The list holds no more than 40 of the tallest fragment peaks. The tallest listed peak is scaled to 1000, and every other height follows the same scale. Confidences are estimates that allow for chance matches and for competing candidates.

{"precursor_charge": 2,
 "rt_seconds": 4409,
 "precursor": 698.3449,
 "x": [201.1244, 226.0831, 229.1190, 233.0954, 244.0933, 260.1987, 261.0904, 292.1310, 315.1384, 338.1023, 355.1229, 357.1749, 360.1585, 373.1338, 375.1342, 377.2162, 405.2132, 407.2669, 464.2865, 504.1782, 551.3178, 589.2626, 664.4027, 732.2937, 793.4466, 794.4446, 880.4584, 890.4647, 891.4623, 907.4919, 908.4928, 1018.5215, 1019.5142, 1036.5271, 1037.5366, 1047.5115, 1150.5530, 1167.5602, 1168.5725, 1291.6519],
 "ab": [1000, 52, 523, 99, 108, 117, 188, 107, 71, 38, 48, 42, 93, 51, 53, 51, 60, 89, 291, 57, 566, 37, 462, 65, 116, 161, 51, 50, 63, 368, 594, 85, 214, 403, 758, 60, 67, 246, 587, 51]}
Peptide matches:
  DLMENELSGFLK (prob. 99%)
Modified residues: none | Formula: C61H98N14O21S | Monoisotopic mass: 1394.6752 Da | Precursor mass error: +0.1 ppm | Bond coverage: 9 of 11 | Order not fixed by the main ion series: D1-L2, L11-K12
Fragment matches:
m/z 260.1987: y2
m/z 407.2669: y3
m/z 464.2865: y4
m/z 551.3178: y5
m/z 664.4027: y6
m/z 793.4466: y7
m/z 907.4919: y8
m/z 1036.5271: y9
m/z 1167.5602: y10
m/z 229.1190: b2
m/z 360.1585: b3
m/z 732.2937: b6
m/z 890.4647: y8-NH3
m/z 1018.5215: y9-H2O
m/z 1019.5142: y9-NH3
m/z 1150.5530: y10-NH3
m/z 201.1244: a2
m/z 226.0831: EN-H2O internal
m/z 233.0954: ME-CO internal
m/z 244.0933: EN internal
m/z 261.0904: ME internal
m/z 292.1310: SGF internal
m/z 355.1229: ENE-H2O internal
m/z 357.1749: NEL internal
m/z 373.1338: ENE internal
m/z 375.1342: MEN internal
m/z 405.2132: LSGF internal
m/z 504.1782: MENE internal

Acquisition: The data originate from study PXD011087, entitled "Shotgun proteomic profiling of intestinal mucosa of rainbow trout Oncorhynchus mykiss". This sample is of Oncorhynchus mykiss origin. Rainbow trout were bath-exposed to Yersinia ruckeri biotype 1 (CSF007-82) or biotype 2 (A7959-11), or mock-exposed to sterile broth, and the posterior intestinal mucosa was sampled to profile proteome changes. Pools of three fish form three biological replicates per group; these runs are the information-dependent acquisition runs at 3 days post exposure. Digest: trypsin. Spectra were acquired on TripleTOF 5600.